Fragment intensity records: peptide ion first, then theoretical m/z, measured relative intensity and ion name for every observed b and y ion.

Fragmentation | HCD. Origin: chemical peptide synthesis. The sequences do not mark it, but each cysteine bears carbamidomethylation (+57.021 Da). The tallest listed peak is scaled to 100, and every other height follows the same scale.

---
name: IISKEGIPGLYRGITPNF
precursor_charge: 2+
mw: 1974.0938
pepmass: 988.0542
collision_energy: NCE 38
mz: [166.086,227.175,280.129,314.207,377.182,442.302,478.230,571.345,628.366,741.451,804.436,967.500,1080.584,1137.605,1234.658,1347.742,1384.795,1404.763,1533.806,1598.927,1661.901,1748.933]
intensity: [1,17,7,4,14,2,5,8,15,4,2,4,2,5,100,4,1,20,12,1,2,5]
ion: ["y1","b2","y2","b3","y3","b4","y4","b5","b6","b7","y7","y8","y9","y10","y11","y12","b13","y13","y14","b15","y15","y16"]

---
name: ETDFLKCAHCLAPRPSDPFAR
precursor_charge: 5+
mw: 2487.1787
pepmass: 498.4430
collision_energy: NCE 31
mz: [175.119,245.642,246.156,393.224,462.903,490.277,508.589,521.775,557.294,585.612,613.836,628.310,628.635,666.005,693.851]
intensity: [45,25,100,67,7,89,13,56,20,19,10,45,32,14,18]
ion: ["y1","y4^2+","y2","y3","y12^3+","y4","y13^3+","y9^2+","y10^2+","y15^3+","y11^2+","y16^3+","b16^3+","y17^3+","y12^2+"]

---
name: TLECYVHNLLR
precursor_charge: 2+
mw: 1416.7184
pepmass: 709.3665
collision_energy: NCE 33
mz: [175.119,215.139,288.203,326.698,344.182,376.232,401.287,457.764,504.212,515.330,537.779,602.301,652.389,658.843,667.276,751.457,903.403,914.521,1017.446,1074.551,1130.530,1203.594,1243.614,1316.678]
intensity: [40,66,16,5,18,3,10,6,10,40,40,50,100,18,6,63,6,56,5,61,6,74,7,3]
ion: ["y1","b2","y2","y5^2+","b3","y6^2+","y3","y7^2+","b4","y4","y8^2+","y9^2+","y5","y10^2+","b5","y6","b7","y7","b8","y8","b9","y9","b10","y10"]

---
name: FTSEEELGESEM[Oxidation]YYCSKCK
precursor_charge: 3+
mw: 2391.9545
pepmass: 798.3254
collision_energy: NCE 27
mz: [147.113,249.123,307.143,336.155,522.270,682.301,686.273,779.305,835.847,845.364,900.368,964.889,1029.411,1072.927,1123.450,1123.932,1557.602]
intensity: [4,29,7,3,7,10,5,35,22,6,20,24,11,100,20,14,5]
ion: ["y1","b2","y2","b3","y4","y5","y10^2+","y12^2+","y13^2+","y6","y14^2+","y15^2+","y16^2+","y17^2+","y18^2+","b18^2+","y12"]

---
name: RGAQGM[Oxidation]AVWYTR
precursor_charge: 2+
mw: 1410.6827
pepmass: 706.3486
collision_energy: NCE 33
mz: [175.119,214.130,276.167,344.663,413.226,439.230,470.247,487.237,564.269,617.282,625.309,688.320,724.378,787.388,795.415,942.450,973.467,1136.531,1237.578,1255.589]
intensity: [100,4,9,4,4,9,4,12,4,4,20,15,17,32,24,3,18,7,8,8]
ion: ["y1","b2","y2","b7^2+","b4","y3","b5","b9^2+","y9^2+","b6","y4","b7","y5","b8","y6","y7","b9","b10","b11","y11"]

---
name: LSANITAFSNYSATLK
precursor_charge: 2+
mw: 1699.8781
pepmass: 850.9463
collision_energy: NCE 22
mz: [147.113,201.123,260.197,272.160,361.245,386.203,432.282,499.287,519.314,600.335,601.806,658.348,671.372,682.377,715.370,750.888,794.404,796.420,818.441,883.452,905.473,1019.516,1030.520,1101.557,1182.579,1202.605,1269.611,1315.689,1340.648,1429.732,1441.696,1500.769,1554.780]
intensity: [4,3,4,2,6,26,4,32,7,9,1,1,12,4,3,7,2,9,8,34,3,1,52,41,2,100,1,12,1,4,1,2,1]
ion: ["y1","b2","y2","b3","y3","b4","y4","b5","y5","b6","y11^2+","y12^2+","b7","y6","y13^2+","y14^2+","y15^2+","y7","b8","y8","b9","b10","y9","y10","b11","y11","b12","y12","b13","y13","b14","y14","b15"]

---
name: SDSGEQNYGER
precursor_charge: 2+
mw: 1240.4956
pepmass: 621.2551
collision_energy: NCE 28
mz: [175.119,203.066,290.098,361.183,383.678,476.162,520.226,524.246,604.221,638.289,766.348,895.390,952.412,1039.444]
intensity: [58,53,12,70,7,24,52,69,12,82,100,21,73,53]
ion: ["y1","b2","b3","y3","y6^2+","b5","y9^2+","y4","b6","y5","y6","y7","y8","y9"]

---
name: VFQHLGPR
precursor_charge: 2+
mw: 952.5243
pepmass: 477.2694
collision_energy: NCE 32
mz: [175.119,247.144,272.172,290.172,329.193,354.201,375.203,427.735,442.277,512.262,579.336,625.346,682.367,707.395,779.420,854.463]
intensity: [9,19,8,39,66,10,7,57,60,9,100,6,2,91,1,24]
ion: ["y1","b2","y2","y5^2+","y3","y6^2+","b3","y7^2+","y4","b4","y5","b5","b6","y6","b7","y7"]

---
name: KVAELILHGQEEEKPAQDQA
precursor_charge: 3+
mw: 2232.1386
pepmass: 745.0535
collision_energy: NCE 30
mz: [218.114,228.171,452.784,541.334,545.324,629.289,654.419,674.367,733.829,738.888,767.503,790.371,886.427,903.455,967.976,1003.495,1008.523,1053.029,1329.592]
intensity: [21,30,16,20,25,63,19,28,26,17,33,14,17,16,25,100,21,44,25]
ion: ["y2","b2","b8^2+","b5","b10^2+","y6","b6","b12^2+","y13^2+","b13^2+","b7","y14^2+","y8","y16^2+","y17^2+","y18^2+","b18^2+","y19^2+","y12"]